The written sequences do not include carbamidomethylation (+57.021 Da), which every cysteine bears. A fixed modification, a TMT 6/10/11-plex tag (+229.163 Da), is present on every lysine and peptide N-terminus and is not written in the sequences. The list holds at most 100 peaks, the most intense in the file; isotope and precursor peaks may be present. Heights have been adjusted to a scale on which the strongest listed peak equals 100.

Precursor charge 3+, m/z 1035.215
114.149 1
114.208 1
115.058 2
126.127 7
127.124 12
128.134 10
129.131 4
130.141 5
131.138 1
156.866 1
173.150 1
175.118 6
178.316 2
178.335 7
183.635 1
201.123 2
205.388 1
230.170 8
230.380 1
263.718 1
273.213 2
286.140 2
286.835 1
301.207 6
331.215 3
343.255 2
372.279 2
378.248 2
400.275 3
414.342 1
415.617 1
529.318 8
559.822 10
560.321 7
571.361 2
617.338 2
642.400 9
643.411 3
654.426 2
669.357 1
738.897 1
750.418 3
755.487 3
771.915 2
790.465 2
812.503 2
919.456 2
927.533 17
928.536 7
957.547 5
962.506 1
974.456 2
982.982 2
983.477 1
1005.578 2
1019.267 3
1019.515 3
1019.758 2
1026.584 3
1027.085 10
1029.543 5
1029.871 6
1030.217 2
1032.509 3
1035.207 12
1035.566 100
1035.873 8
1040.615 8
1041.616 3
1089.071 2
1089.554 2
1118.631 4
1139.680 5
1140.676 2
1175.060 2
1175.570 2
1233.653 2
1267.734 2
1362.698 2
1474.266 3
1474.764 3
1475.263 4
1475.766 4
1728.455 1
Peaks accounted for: [(175.12, "y1"), (331.22, "y3^2"), (790.47, "y4"), (1118.63, "y7"), (559.82, "y7^2"), (1233.65, "y8"), (617.34, "y8^2"), (1362.70, "y9"), (982.98, "y14^2"), (1032.51, "y15^2"), (1089.07, "y16^2"), (1175.06, "y18^2"), (301.21, "b1"), (400.28, "b2"), (529.32, "b3"), (642.40, "b4"), (755.49, "b5"), (812.50, "b6"), (927.53, "b7"), (1040.62, "b8"), (1139.68, "b9"), (1267.73, "b10"), (643.41, "y3-H2O"), (974.46, "y14-NH3^2"), (273.21, "a1"), (372.28, "a2"), (1029.54, "precursor-NH3^3"), (1035.21, "precursor^3"), (201.12, "SL internal"), (286.14, "LGD internal"), (230.17, "whole tag"), (126.13, "reporter ion"), (127.12, "reporter ion"), (128.13, "reporter ion"), (129.13, "reporter ion"), (130.14, "reporter ion"), (131.14, "reporter ion"), (560.32, "y7^2 iso1"), (928.54, "b7 iso1"), (983.48, "y14^2 iso1"), (1029.87, "precursor-NH3^3 iso1"), (1041.62, "b8 iso1"), (1140.68, "b9 iso1"), (1175.57, "y18^2 iso1")]
Best hit: AVELLGDIVQNCSLEDSQIEKER
Est. probability: 99%
Modified residues: only the fixed ones
Theoretical neutral mass: 3102.6273 Da
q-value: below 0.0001
Protein match: Cytochrome b-c1 complex subunit 1, mitochondrial (UQCRC1, P31930)
Position in protein: 143-165
Protein's organism: Homo sapiens
Observed mass: 3102.623 Da

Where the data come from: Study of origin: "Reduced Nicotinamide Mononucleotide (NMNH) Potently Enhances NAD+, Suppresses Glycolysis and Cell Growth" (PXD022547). Taxon: Homo sapiens. Sample details: material: cultured cells. Protease for the digest: trypsin. Which instrument and fragmentation? Orbitrap Fusion Lumos and HCD.